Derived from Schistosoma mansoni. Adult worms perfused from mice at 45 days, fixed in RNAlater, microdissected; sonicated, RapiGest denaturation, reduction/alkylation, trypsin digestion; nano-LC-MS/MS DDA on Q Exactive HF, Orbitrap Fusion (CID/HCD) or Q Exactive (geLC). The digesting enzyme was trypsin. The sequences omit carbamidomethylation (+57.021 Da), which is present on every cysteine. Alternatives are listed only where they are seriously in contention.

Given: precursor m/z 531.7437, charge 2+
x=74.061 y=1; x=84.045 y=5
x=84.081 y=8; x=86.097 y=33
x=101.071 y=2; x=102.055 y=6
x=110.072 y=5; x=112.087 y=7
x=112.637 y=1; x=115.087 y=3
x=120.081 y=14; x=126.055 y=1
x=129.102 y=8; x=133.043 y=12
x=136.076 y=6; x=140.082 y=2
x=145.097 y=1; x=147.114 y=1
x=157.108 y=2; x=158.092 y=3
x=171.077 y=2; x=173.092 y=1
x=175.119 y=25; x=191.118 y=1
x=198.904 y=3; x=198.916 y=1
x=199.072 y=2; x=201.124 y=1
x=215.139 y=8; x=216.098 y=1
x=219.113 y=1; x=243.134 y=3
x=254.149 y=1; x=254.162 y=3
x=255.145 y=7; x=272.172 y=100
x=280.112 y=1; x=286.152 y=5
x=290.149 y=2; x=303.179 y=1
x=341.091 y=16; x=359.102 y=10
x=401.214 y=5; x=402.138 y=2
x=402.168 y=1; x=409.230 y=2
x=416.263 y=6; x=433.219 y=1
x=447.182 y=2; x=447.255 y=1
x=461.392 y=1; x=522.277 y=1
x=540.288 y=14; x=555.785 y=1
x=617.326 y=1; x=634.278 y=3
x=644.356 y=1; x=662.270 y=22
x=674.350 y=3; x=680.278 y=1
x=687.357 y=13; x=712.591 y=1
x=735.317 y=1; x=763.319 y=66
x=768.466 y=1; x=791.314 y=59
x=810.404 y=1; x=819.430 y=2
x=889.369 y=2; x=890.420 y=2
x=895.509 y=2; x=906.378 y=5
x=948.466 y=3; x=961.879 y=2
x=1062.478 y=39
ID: [Gln->pyro-Glu]-QSCFREPR
Confidence in the match: secure
Modifications: cyclisation to pyroglutamate on the N-terminus | Molecular formula: C44H67N15O14S | Cleavages seen: 5 of 7 | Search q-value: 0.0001 | Taxon: Schistosoma mansoni | Observed mass: 1061.473 Da | Order not fixed by the main ion series: Q1-S2, F4-R5
Explained peaks: y1 +R at 175.119 | y2 +P at 272.172 | y3 +E at 401.214 | b2 +[Gln->pyro-Glu]-QS at 199.072 | b3 +C at 359.102 | b5 +FR at 662.270 | b6 +E at 791.314 | y1-H2O at 157.108 | y1-NH3 at 158.092 | y2-H2O at 254.162 | y2-NH3 at 255.145 | y4-NH3 at 540.288 | y5-NH3 at 687.357 | b3-H2O at 341.091 | a1 at 84.045 | a2 at 171.077 | a5 at 634.278 | a6 at 763.319 | parent at 1062.478 | int RE at 286.152 | int FRE at 433.219 | imm(Q) at 101.071 | imm(E) at 102.055 | imm(R-NH3) at 112.087 | imm(F) at 120.081 | imm(C(cam)) at 133.043